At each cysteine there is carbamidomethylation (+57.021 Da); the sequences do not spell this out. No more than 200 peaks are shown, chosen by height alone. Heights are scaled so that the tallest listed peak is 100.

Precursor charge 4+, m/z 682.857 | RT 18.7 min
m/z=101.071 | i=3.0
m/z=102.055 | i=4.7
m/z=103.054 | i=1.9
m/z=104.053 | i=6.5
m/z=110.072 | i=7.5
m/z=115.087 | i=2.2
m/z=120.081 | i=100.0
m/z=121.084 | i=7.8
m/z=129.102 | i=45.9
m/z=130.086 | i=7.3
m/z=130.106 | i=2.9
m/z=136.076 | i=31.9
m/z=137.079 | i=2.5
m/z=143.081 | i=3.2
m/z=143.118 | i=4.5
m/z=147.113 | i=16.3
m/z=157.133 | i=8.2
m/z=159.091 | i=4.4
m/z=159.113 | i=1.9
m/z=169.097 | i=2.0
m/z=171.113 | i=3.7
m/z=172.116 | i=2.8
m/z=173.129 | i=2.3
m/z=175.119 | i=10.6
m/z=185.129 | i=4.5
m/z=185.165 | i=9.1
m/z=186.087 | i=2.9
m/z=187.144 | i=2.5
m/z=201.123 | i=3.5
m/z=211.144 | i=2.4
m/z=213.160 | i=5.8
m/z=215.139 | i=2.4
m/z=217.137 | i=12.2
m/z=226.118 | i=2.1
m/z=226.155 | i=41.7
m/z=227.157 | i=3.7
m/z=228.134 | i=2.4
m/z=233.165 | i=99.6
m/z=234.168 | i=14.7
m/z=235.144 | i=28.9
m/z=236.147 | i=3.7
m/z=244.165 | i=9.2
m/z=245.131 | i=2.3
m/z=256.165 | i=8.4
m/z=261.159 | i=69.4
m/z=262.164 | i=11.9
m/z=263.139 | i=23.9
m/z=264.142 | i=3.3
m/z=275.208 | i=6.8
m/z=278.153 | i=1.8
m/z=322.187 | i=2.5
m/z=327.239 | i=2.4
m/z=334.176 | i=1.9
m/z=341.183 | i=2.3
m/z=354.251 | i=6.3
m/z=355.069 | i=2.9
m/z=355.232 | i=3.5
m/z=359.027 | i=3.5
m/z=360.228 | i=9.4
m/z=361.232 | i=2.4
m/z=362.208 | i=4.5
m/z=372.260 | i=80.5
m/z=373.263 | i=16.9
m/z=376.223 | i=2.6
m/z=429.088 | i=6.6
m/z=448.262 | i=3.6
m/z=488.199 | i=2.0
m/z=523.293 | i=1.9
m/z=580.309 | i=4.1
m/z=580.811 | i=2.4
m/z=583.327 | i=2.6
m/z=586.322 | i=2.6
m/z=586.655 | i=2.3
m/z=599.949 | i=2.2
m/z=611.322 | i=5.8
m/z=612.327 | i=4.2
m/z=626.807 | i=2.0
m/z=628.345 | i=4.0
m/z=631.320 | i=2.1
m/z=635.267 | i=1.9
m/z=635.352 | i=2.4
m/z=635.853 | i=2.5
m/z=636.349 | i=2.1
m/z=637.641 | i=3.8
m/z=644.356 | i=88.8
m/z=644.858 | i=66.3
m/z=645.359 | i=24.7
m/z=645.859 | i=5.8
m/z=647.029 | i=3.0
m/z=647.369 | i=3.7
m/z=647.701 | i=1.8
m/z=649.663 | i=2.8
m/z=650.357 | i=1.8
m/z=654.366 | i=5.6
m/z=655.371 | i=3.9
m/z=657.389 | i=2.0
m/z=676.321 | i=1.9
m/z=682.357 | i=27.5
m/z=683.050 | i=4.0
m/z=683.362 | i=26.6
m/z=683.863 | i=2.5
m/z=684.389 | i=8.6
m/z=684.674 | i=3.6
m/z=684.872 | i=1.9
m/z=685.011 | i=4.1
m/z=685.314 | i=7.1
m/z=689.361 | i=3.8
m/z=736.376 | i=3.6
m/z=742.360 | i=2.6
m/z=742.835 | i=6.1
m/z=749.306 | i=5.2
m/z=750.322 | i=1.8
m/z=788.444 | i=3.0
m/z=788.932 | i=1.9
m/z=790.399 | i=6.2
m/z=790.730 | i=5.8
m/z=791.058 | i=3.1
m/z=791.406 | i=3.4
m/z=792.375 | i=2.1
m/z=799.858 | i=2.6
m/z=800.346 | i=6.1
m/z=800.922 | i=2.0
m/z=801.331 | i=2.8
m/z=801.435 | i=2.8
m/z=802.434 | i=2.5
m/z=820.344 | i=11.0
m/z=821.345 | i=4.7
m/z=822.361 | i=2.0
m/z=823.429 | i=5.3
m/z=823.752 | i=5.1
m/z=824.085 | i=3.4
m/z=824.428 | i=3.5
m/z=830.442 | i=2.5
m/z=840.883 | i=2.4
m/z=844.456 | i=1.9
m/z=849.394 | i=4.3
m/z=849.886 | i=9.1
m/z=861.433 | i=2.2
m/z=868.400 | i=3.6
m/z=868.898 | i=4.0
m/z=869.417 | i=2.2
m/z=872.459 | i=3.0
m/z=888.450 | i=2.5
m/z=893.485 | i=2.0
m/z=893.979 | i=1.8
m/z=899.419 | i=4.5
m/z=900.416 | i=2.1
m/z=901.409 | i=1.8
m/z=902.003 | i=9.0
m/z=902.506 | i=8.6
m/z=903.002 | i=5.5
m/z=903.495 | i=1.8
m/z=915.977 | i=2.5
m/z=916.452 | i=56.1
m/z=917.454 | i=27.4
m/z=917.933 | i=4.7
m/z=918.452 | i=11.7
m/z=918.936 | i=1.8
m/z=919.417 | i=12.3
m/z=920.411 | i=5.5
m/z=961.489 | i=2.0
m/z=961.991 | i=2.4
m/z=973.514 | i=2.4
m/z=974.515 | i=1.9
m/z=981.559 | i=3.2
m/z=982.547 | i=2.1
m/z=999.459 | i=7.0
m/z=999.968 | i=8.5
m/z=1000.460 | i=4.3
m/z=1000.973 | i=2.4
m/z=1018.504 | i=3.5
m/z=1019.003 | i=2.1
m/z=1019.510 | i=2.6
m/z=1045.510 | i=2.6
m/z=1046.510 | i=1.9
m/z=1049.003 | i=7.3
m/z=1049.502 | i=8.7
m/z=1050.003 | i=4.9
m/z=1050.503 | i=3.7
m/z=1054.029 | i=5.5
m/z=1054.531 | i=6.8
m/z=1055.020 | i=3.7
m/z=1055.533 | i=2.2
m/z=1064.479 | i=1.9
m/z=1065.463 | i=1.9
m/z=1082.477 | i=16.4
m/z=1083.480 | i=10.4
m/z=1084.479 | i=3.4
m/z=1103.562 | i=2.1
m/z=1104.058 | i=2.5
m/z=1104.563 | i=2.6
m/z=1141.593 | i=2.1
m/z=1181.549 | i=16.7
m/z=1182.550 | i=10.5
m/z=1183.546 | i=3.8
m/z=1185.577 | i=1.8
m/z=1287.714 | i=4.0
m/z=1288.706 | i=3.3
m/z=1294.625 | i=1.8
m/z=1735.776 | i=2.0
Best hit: FLVYVANFDEKDPRTFEGIDPKK [0.90]
Modifications: none
Molecular formula: C127H190N30O37
Intensity explained: 60%
Source protein: Rab GDP dissociation inhibitor beta (GDI2, P50395)
Residues: 143-165
Species: Homo sapiens
Precursor neutral mass: 2727.399 Da
Identified fragments:
102.055,imm E
120.081,imm F
121.084,imm F+i
129.102,y1-H2O
130.086,y1-NH3
130.106,y1-H2O+i
136.076,imm Y
137.079,imm Y+i
143.118,internal VA-CO
147.113,y1
171.113,internal VA
185.165,internal LV-CO
186.087,internal AN
213.160,internal LV
226.155,internal PK
227.157,internal PK+i
233.165,a2
234.168,a2+i
235.144,y4-H2O^2
261.159,b2
262.164,b2+i
263.139,internal VY
264.142,internal VY+i
275.208,y2
334.176,internal YVA
341.183,internal KDP
354.251,y3-H2O
355.232,y3-NH3
360.228,b3
361.232,b3+i
362.208,internal VYV
372.260,y3
373.263,y3+i
376.223,internal LVY
488.199,internal DEKD
523.293,b4
631.320,internal PRTFE
635.352,y11-H2O^2
635.853,y11-NH3^2
636.349,y11-NH3^2+i
644.356,y11^2
644.858,y11^2+i
645.359,y11^2+2i
645.859,y11^2+3i
657.389,y6
790.399,y20^3
790.730,y20^3+i
791.058,y20^3+2i
823.429,y21^3
830.442,y14^2
861.433,b22^3
961.489,y16^2
961.991,y16^2+i
1018.504,y17^2
1019.003,y17^2+i
1019.510,y17^2+2i
1045.510,y18-NH3^2
1054.029,y18^2
1054.531,y18^2+i
1103.562,y19^2
1104.058,y19^2+i
1104.563,y19^2+2i
1181.549,b10-NH3
1182.550,b10-NH3+i
1183.546,b10-NH3+2i
1287.714,y11
1288.706,y11+i

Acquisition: Organism(s): Homo sapiens. Digest: trypsin. Fragmented using HCD.